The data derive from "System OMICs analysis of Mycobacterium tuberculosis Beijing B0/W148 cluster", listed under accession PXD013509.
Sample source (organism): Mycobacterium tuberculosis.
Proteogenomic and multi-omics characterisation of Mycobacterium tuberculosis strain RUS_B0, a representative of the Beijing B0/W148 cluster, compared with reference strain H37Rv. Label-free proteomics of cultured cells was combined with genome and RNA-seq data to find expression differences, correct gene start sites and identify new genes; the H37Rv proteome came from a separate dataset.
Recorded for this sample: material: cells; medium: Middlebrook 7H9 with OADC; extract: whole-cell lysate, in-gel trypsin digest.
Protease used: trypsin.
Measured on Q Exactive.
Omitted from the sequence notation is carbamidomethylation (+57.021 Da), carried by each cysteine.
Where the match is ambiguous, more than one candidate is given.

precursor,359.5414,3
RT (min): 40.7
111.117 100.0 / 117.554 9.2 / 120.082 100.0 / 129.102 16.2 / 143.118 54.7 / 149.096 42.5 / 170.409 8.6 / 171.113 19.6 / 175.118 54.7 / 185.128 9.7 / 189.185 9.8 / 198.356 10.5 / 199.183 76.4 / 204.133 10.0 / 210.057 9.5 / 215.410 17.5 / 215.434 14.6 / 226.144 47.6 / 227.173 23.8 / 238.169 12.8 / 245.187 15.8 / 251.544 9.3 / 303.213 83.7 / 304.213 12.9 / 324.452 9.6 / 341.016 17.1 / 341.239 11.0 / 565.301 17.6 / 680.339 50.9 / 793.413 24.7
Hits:
  LGLIDFDKR	very high, 99%
Modifications: none; Chemical formula: C49H81N13O14; Calculated monoisotopic mass: 1075.6026 Da; Mass error: -0.2 ppm; Explained intensity: 48%; Bonds covered: 6 of 8; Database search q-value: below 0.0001; Protein match: Large ribosomal subunit protein bL32 (rpmF, P9WH99); Position in protein: 49-57; Precursor neutral mass: 1075.602 Da
Labelled peaks:
111.117 100.0 (unassigned) / 117.554 9.2 (unassigned) / 120.082 100.0 (immonium F) / 129.102 16.2 (unassigned) / 143.118 54.7 (a(2)) / 149.096 42.5 (unassigned) / 170.409 8.6 (unassigned) / 171.113 19.6 (b(2)) / 175.118 54.7 (y(1)) / 185.128 9.7 (unassigned) / 189.185 9.8 (unassigned) / 198.356 10.5 (unassigned) / 199.183 76.4 (unassigned) / 204.133 10.0 (unassigned) / 210.057 9.5 (unassigned) / 215.410 17.5 (unassigned) / 215.434 14.6 (unassigned) / 226.144 47.6 (unassigned) / 227.173 23.8 (internal LI) / 238.169 12.8 (unassigned) / 245.187 15.8 (unassigned) / 251.544 9.3 (unassigned) / 303.213 83.7 (y(2)) / 304.213 12.9 (unassigned) / 324.452 9.6 (unassigned) / 341.016 17.1 (unassigned) / 341.239 11.0 (unassigned) / 565.301 17.6 (y(4)) / 680.339 50.9 (y(5)) / 793.413 24.7 (y(6))